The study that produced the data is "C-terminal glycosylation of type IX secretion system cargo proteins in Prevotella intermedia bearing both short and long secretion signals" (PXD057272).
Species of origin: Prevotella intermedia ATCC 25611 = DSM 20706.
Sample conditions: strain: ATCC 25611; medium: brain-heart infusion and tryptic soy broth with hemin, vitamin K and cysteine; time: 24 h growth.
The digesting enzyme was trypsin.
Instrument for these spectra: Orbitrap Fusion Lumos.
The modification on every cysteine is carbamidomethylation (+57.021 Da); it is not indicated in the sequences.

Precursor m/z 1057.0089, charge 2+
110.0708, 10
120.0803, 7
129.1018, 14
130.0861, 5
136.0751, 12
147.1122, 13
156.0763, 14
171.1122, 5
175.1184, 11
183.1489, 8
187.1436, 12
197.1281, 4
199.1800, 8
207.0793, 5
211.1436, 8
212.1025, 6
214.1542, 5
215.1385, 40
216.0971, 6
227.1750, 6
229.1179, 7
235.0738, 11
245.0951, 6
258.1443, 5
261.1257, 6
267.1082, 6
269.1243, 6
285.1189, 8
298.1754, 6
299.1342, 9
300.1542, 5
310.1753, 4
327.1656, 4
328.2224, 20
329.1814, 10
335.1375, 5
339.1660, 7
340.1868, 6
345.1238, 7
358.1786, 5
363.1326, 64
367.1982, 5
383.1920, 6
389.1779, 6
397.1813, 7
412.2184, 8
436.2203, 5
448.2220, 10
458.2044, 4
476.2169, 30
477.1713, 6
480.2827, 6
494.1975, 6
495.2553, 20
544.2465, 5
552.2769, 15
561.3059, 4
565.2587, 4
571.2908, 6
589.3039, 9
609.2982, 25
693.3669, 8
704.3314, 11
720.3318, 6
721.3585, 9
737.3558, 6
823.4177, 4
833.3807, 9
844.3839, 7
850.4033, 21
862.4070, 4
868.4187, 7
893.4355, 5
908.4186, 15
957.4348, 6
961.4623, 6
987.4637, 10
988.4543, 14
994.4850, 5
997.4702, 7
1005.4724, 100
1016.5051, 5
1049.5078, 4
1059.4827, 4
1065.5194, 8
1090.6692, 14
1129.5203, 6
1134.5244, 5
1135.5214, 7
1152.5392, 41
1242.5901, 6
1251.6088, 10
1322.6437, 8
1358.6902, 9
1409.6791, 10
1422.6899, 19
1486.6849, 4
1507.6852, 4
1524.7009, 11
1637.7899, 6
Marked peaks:
110.0708	Imm-H
120.0803	Imm-F
156.0763	y1
171.1122	int. AV
183.1489	int. PL-CO
199.1800	int. LL-CO
207.0793	a2
211.1436	int. PL
212.1025	int. GGP
216.0971	int. SQ
227.1750	int. LL
229.1179	int. LD
235.0738	b2
258.1443	int. SAV
267.1082	y2-H2O
269.1243	int. PGN
285.1189	y2
299.1342	b3-CH4SO
329.1814	int. SQL
335.1375	a3
340.1868	int. PLE
345.1238	b3-H2O
363.1326	b3
397.1813	int. PGNQ
412.2184	b4-CH4SO
448.2220	a4
458.2044	b4-H2O
476.2169	b4
495.2553	y4
552.2769	y5
561.3059	a5
571.2908	b5-H2O
589.3039	b5
609.2982	y6
704.3314	b6
720.3318	y7-NH3
737.3558	y7
833.3807	y8-H2O
844.3839	b8-H2O
908.4186	y9
961.4623	b9
987.4637	y10-H2O
988.4543	y10-NH3
1005.4724	y10
1134.5244	y11-H2O
1135.5214	y11-NH3
1152.5392	y11
1251.6088	y12
1322.6437	y13
1409.6791	y14
1486.6849	b14-H2O
1507.6852	y15-NH3
1524.7009	y15
1637.7899	y16
Best hit: M[+15.9949]SQLLDSAVFPGNQGGPLEH (confident, 99%)
Molecular formula: C91H141N25O31S
Calculated mass: 2111.9946 Da
Bonds covered: 16 of 19
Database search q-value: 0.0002
Protein: Serine hydroxymethyltransferase (glyA, A0A2G8I1R4)
Organism: Prevotella intermedia
Neutral mass: 2112.003 Da
Order not fixed by the main ion series: M1-S2, G12-N13, P17-L18